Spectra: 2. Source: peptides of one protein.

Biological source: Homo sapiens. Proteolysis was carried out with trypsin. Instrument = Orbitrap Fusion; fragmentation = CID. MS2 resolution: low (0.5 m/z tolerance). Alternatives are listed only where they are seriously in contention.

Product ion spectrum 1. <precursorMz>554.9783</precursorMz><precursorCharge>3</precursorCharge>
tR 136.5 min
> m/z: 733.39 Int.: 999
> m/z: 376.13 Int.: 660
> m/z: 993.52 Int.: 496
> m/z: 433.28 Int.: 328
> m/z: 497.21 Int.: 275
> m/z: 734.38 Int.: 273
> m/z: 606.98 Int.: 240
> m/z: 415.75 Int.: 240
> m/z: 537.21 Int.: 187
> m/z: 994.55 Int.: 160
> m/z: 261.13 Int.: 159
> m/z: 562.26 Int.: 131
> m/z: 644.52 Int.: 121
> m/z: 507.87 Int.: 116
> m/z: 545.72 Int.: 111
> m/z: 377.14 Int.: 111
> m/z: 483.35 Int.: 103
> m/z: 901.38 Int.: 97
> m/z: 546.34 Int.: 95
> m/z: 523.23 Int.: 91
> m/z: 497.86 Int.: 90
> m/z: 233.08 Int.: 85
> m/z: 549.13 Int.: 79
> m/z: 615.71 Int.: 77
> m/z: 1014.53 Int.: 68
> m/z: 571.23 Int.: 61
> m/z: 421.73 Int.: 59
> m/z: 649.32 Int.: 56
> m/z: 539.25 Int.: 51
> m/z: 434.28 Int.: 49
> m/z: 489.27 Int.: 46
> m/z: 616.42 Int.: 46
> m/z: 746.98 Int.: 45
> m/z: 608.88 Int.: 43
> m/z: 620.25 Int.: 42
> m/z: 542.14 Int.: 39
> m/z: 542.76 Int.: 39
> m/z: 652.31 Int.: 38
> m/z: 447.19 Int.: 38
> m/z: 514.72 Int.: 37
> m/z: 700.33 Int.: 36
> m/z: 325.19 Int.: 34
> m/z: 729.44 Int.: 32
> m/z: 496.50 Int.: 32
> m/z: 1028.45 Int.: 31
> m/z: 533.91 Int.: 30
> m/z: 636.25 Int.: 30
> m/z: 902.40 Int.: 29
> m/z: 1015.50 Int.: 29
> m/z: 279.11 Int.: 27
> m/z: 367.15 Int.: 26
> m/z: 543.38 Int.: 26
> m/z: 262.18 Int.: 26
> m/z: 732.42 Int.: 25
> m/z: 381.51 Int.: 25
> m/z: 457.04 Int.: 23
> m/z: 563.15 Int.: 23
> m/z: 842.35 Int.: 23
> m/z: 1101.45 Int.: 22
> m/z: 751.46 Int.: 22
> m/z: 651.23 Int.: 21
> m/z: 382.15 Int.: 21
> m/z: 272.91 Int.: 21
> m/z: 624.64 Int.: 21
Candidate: VAYLDPLELSEGK(tmt) (firm)
Assignments: 325.19 -> y4++; 376.13 -> y1; 377.14 -> y1 isotope; 433.28 -> y2; 434.28 -> y2 isotope; 447.19 -> b4; 507.87 -> b9++; 562.26 -> y3 or b5; 606.98 -> b11-H2O++; 608.88 -> y9++; 644.52 -> b12++; 649.32 -> y4; 746.98 -> y11++; 901.38 -> b8; 902.40 -> b8 isotope; 1014.53 -> b9; 1015.50 -> b9 isotope

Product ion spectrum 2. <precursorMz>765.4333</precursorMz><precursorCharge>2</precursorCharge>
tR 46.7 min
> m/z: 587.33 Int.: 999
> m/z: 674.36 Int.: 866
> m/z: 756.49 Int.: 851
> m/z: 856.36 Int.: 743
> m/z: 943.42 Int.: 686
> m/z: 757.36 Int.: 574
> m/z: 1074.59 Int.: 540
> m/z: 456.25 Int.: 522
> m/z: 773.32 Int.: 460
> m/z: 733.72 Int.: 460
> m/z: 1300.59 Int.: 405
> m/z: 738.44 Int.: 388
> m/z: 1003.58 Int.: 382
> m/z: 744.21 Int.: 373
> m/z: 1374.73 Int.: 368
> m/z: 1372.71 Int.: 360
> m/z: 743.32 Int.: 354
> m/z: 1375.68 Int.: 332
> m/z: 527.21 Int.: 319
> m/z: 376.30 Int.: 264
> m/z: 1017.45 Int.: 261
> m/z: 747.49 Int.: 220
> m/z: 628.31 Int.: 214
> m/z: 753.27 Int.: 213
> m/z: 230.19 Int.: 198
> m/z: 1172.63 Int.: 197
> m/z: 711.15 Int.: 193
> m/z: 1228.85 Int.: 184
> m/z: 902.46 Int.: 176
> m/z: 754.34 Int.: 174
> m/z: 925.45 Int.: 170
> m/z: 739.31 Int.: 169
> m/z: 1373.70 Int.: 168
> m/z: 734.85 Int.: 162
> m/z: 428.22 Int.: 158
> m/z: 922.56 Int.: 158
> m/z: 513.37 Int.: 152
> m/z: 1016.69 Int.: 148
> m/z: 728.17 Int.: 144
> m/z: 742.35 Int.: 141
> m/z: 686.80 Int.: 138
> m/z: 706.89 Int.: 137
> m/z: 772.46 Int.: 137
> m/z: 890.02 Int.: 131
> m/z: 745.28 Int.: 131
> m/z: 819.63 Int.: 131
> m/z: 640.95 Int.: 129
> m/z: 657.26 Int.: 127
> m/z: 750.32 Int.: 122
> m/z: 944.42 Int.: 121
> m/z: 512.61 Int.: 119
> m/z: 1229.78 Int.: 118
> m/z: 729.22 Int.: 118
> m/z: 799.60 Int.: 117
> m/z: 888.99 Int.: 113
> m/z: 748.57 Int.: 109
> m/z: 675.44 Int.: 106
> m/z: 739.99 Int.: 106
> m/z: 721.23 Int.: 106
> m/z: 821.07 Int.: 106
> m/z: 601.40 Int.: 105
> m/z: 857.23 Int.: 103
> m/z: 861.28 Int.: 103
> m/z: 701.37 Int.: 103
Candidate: (tmt)-PEATEVSPNK(tmt) (firm)
Assignments: 376.30 -> y1; 428.22 -> a2; 456.25 -> b2; 527.21 -> b3; 587.33 -> y3; 628.31 -> b4; 657.26 -> y4-NH3; 674.36 -> y4; 675.44 -> y4 isotope; 756.49 -> precursor-H2O++; 773.32 -> y5; 856.36 -> b6; 857.23 -> b6 isotope; 902.46 -> y6; 925.45 -> b7-H2O; 943.42 -> b7; 944.42 -> b7 isotope; 1003.58 -> y7; 1074.59 -> y8

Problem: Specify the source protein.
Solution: Basal cell adhesion molecule (BCAM, P50895).

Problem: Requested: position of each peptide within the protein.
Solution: PEATEVSPNK (147-156), VAYLDPLELSEGK (358-370).

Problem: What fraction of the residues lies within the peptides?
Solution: Out of 628 residues, 23; that is 4%.